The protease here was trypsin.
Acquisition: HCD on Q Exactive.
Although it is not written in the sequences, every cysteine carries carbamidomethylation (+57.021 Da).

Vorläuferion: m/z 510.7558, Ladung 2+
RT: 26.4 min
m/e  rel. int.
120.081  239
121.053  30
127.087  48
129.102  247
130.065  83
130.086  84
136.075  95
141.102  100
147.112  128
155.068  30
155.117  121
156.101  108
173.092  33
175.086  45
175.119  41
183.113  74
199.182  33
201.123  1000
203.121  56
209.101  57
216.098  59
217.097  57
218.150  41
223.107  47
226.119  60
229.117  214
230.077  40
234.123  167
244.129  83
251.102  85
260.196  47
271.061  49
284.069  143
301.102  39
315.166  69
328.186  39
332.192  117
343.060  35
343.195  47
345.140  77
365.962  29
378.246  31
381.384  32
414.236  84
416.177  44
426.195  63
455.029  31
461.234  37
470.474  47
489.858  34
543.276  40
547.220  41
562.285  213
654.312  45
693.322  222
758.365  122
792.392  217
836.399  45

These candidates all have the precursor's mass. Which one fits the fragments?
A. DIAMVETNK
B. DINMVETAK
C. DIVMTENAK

C: DIVMTENAK. Totals of matched b and y ions: 3 for A, 4 for B and 9 for C.

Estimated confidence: 99%
Explained peaks:
y1-18: 129.102
y1-17: 130.086
y1: 147.112
a2: 201.123
y2: 218.150
b2: 229.117
y3-17: 315.166
b3: 328.186
y3: 332.192
int(TEN): 345.140
int(TENA): 416.177
y4: 461.234
y5: 562.285
y6: 693.322
y7: 792.392